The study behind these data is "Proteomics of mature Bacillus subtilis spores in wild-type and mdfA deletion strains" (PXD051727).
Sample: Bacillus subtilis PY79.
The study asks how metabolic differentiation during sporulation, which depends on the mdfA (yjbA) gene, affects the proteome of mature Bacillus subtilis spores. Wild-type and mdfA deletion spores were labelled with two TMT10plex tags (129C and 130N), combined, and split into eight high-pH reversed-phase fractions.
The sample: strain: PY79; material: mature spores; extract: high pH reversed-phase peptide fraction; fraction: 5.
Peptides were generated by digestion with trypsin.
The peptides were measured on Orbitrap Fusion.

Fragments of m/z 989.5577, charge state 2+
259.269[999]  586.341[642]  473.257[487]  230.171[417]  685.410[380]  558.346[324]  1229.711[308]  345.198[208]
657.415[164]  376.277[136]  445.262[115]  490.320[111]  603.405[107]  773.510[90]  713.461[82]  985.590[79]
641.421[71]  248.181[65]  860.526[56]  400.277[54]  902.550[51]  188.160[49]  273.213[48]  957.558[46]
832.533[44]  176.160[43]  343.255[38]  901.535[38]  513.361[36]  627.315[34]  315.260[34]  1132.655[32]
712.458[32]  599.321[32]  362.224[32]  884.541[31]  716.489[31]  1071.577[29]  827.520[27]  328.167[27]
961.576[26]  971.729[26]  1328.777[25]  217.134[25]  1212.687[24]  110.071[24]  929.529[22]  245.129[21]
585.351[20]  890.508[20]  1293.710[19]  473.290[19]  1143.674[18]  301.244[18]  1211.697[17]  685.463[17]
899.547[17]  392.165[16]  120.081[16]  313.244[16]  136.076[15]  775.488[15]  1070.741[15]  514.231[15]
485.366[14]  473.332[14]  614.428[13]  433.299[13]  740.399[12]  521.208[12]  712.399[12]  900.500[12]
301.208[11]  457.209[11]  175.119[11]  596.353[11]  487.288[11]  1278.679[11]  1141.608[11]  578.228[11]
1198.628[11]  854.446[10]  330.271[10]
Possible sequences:
* [TMT6plex]-DQLVPFM[Oxidation]EGLLNK[TMT6plex] [very high, 99%]
Mods: a TMT 6/10/11-plex tag on the N-terminus, oxidation on M7 and a TMT 6/10/11-plex tag on K13
Monoisotopic mass: 1977.1011 Da
Precursor mass error: -0.1 ppm
Backbone bonds with an ion: 11 of 12
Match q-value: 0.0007
Residues whose order the peaks leave open: P5-F6
Assigned peaks: 120.081: imm(F), 217.134: internal-PF-CO, 230.171: cleaved tag, 245.129: internal-PF, 345.198: b1, 376.277: y1, 392.165: internal-PFM[Oxidation], 445.262: a2, 473.257: b2, 473.290: y2-NH3, 490.320: y2, 521.208: internal-PFM[Oxidation]E, 558.346: a3, 578.228: internal-PFM[Oxidation]EG, 586.341: b3, 603.405: y3, 657.415: a4, 685.410: b4, 716.489: y4, 773.510: y5, 884.541: y6-H2O, 901.535: a6, 902.550: y6, 929.529: b6, 957.558: p-CH4SO²⁺, 985.590: y7-CH4SO, 1132.655: y8-CH4SO, 1141.608: b8-CH4SO, 1198.628: b9-CH4SO, 1229.711: y9-CH4SO, 1293.710: y9, 1328.777: y10-CH4SO